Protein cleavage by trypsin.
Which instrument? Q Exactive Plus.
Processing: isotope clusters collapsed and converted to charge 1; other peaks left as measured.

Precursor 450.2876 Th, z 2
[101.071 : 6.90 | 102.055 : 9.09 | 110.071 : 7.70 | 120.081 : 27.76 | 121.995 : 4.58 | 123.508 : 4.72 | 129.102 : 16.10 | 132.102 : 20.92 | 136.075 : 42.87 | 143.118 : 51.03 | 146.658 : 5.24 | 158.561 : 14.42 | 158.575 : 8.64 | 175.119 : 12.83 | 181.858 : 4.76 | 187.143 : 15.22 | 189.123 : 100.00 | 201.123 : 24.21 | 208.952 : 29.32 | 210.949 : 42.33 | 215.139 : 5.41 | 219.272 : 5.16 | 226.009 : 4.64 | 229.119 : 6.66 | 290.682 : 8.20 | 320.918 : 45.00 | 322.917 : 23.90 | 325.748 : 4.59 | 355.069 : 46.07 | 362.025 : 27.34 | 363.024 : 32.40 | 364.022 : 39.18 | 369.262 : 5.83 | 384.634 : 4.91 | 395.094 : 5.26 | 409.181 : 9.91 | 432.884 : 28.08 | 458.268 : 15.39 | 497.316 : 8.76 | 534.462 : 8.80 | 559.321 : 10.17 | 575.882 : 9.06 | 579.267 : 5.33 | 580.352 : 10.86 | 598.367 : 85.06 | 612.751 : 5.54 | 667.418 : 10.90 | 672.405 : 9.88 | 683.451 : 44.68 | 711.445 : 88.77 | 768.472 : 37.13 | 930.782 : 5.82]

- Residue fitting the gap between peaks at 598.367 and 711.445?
  Difference 113.078, in line with leucine or isoleucine (L/I) (residue mass 113.084).

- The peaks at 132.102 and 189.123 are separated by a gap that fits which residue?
  The observed gap, 57.021, agrees with the residue mass of glycine (G), 57.021.

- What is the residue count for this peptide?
  The peptide is 8 residues long.

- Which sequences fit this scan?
  - RVLQTIGI (0.99)

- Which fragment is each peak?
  {"y1": 132.102, "y2": 189.123, "b3": 369.262, "b4": 497.316, "b5": 598.367, "b6": 711.445, "b7": 768.472, "b5-H2O": 580.352, "b5-H2O++": 290.682, "a6": 683.451, "immonium Q": 101.071}

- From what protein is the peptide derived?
  Importin-9 (IPO9, Q96P70), residues 1034 to 1041.

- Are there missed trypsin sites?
  1, C-terminal to R1.